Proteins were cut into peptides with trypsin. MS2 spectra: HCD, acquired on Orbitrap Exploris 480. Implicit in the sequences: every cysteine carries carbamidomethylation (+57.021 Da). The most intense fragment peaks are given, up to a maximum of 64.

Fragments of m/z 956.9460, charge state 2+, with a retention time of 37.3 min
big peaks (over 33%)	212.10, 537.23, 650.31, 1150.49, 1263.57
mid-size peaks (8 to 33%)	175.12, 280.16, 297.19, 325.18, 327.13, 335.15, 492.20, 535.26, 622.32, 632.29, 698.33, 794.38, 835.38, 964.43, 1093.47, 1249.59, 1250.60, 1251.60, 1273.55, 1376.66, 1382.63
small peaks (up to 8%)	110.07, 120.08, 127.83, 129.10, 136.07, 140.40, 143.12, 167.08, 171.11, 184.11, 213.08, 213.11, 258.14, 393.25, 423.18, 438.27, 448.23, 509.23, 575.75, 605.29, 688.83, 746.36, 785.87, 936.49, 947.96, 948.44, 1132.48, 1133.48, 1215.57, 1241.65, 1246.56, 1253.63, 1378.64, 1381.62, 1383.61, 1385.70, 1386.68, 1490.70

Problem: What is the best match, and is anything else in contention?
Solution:
1) [Gln->pyro-Glu]-QVDPNIIGEEHYSICR	99%

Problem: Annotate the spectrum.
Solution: 1150.49: y9; 1263.57: y10; 212.10: int PN; 650.31: b6; 537.23: b5; 794.38: y13²⁺; 325.18: int PNI; 835.38: y6; 535.26: y4; 964.43: y7; 698.33: y5; 327.13: int DPN; 1376.66: y11; 622.32: a6; 1093.47: y8; 632.29: y10²⁺; 175.12: y1; 335.15: y2; 184.11: int PN-CO; 509.23: a5; 688.83: y11²⁺; 575.75: y9²⁺; 1133.48: y9-H2O 13C; 423.18: b4; 1490.70: y12; 448.23: y3; 1132.48: y9-H2O; 136.07: Imm-Y; 785.87: y13-NH3²⁺; 171.11: int IG; 1215.57: b11; 438.27: int PNII; 948.44: prec-NH3²⁺; 746.36: b7-NH3; 143.12: int IG-CO; 110.07: Imm-H

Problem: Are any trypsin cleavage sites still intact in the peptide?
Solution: No missed sites.